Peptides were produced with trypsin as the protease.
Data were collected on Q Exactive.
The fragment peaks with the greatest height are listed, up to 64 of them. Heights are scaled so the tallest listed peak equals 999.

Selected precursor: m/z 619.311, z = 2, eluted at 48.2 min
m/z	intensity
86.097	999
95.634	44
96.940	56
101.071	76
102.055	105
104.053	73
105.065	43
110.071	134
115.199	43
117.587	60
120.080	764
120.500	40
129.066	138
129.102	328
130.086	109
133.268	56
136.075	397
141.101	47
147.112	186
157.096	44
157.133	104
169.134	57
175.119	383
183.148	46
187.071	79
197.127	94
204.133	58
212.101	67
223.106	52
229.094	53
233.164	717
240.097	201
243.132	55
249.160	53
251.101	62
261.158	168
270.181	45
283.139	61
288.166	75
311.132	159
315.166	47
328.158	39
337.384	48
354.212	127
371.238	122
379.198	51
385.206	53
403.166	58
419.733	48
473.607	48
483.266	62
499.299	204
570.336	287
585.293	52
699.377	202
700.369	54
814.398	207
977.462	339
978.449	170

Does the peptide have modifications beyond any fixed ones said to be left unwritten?
No, there is none to report.

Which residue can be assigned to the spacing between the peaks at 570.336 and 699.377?
That is a gap of 129.041, so it matches glutamate (E) (residue mass 129.043).

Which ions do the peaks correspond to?
175.12  y1
371.24  y3
499.30  y5
570.34  y6
699.38  y7
814.40  y8
977.46  y9
261.16  b2
354.21  y3-NH3
233.16  a2
101.07  int(AG-CO)
129.07  int(AG)
169.13  int(PV-CO)
197.13  int(PV)
86.10  imm(L/I)
102.06  imm(E)
120.08  imm(F)
136.08  imm(Y)

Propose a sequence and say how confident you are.
#1 FIYDEAGAPVR - 99%

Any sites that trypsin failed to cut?
Missed sites: 0.

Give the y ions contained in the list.
y1, y3, y5, y6, y7, y8 and y9.